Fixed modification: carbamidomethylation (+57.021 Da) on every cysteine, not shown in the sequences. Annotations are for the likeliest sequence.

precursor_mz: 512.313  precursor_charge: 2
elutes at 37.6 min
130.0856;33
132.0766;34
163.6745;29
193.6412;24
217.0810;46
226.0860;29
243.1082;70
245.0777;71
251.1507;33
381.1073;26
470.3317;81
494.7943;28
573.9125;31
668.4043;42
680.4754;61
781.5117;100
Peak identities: y4+ at 470.3317, y6+ at 680.4754, y7+ at 781.5117, b2+ at 243.1082, y1-NH3+ at 130.0856, b2-NH3+ at 226.0860
Ranking: {"NQTPLPLIK": "high, 85%"}
Mods: none; Molecular formula: C47H82N12O13; Explained intensity: 51%; Cleavages seen: 3 of 8; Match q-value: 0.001; Neutral mass: 1022.611 Da; Residues the ladder does not order: N1-Q2, P4-L5, P6-K9

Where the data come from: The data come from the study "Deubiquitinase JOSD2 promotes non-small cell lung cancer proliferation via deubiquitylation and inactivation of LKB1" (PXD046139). The sample derives from Homo sapiens. The sample: material: cell lysate affinity pull-down. Enzyme used for proteolysis: trypsin. Note that the data were acquired on Q Exactive Plus with HCD fragmentation.